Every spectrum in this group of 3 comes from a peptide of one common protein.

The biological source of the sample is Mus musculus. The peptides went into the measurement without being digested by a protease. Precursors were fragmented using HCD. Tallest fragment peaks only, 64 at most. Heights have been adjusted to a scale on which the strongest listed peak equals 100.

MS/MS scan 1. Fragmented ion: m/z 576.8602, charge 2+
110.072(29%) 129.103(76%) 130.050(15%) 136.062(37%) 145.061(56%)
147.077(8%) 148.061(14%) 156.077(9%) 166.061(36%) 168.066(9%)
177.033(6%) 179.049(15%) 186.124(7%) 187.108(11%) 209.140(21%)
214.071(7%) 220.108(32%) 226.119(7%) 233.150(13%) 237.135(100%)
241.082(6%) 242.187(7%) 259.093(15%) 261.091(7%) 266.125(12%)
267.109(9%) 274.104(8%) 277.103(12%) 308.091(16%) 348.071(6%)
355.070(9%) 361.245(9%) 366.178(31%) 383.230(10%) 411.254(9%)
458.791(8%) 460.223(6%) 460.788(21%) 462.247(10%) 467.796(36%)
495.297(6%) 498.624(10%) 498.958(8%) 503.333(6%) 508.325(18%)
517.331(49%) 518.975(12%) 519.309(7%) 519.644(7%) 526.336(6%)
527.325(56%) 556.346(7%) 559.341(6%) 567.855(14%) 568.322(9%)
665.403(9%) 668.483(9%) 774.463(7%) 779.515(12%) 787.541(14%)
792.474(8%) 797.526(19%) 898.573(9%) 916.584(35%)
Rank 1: VHEGKKIKLT
Match confidence: 0.99
Runners-up: -
Labelled peaks: 237.14 b2, 527.33 y9^2, 517.33 b9^2, 916.58 y8, 366.18 b3, 110.07 immonium H, 209.14 a2, 460.79 b8^2, 508.33 b9-18^2, 787.54 y7, 567.86 p-18^2, 233.15 y2, 361.25 y3, 898.57 y8-18, 267.11 int. HE, 792.47 b7, 458.79 y8^2, 774.46 b7-18, 242.19 int. KI, 186.12 int. GK

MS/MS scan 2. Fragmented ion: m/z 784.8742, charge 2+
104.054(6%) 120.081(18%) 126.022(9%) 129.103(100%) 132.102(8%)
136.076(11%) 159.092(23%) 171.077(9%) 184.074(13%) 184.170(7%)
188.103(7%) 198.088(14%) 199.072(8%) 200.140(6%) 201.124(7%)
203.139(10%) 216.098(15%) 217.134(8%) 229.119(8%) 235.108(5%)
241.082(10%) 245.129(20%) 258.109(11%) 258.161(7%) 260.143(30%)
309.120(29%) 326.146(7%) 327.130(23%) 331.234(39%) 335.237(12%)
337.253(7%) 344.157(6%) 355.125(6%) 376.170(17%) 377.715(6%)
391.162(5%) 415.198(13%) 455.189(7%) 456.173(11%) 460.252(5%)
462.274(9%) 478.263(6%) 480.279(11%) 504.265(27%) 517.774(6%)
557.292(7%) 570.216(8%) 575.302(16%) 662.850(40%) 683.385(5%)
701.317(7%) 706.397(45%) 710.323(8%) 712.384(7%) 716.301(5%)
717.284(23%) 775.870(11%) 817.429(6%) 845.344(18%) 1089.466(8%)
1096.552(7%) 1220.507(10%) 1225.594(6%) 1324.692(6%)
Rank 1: QSQENFEPFMKAI
Match confidence: 0.99
Runners-up: -
Labelled peaks: 706.40 y6, 331.23 y3, 504.27 int. PFMK, 327.13 b3-17, 717.28 b6-17, 845.34 b7-18, 120.08 immonium F, 376.17 int. PFM, 575.30 int. PFMKA, 216.10 b2, 198.09 b2-18, 456.17 b4-17, 775.87 p-18^2, 1220.51 b10-18, 203.14 y2, 462.27 y4, 570.22 b5-17, 710.32 b12-18^2, 132.10 y1, 199.07 b2-17, 1089.47 b9-18, 326.15 b3-18, 455.19 b4-18, 188.10 a2, 1096.55 y9, 817.43 y7-18, 104.05 immonium M, 344.16 b3, 1225.59 y10, 391.16 int. ENF, 716.30 b6-18

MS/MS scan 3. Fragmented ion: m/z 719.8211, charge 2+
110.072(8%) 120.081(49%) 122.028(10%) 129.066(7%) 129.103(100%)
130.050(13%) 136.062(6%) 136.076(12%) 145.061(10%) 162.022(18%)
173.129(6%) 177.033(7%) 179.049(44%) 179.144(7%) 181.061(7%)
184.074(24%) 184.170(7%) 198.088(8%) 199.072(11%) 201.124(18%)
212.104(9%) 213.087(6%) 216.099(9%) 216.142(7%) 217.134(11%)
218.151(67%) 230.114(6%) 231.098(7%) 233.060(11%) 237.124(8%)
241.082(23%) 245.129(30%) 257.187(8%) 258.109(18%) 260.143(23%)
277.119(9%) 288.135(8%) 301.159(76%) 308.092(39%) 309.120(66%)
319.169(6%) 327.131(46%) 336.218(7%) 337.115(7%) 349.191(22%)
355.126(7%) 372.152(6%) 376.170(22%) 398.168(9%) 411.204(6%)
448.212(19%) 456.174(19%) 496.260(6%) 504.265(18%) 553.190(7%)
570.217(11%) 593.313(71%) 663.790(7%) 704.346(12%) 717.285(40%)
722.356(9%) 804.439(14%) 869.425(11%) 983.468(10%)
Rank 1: [Gln->pyro-Glu]-QSQENFEPFMKA
Match confidence: 0.99
Runners-up: -
Labelled peaks: 593.31 y5, 218.15 y2, 309.12 b3-18, 120.08 immonium F, 327.13 b3, 717.29 b6, 245.13 int. PF, 260.14 int. MK, 376.17 int. PFM, 349.19 y3, 456.17 b4, 201.12 y2-17, 258.11 int. QE, 504.27 int. PFMK, 704.35 y6-18, 199.07 b2, 869.43 y7, 570.22 b5, 217.13 int. PF-28, 983.47 y8, 216.10 int. SQ, 722.36 y6, 277.12 int. FE, 198.09 int. SQ-18, 181.06 b2-18, 553.19 b5-17, 496.26 y4, 372.15 int. QEN, 230.11 int. QE-28

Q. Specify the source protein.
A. Fatty acid-binding protein, liver (Fabp1, P12710).

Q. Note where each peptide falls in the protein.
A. QSQENFEPFMKA (10-21), QSQENFEPFMKAI (10-22), VHEGKKIKLT (42-51).

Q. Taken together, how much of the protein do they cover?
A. That is 23 of 127 residues, so 18%.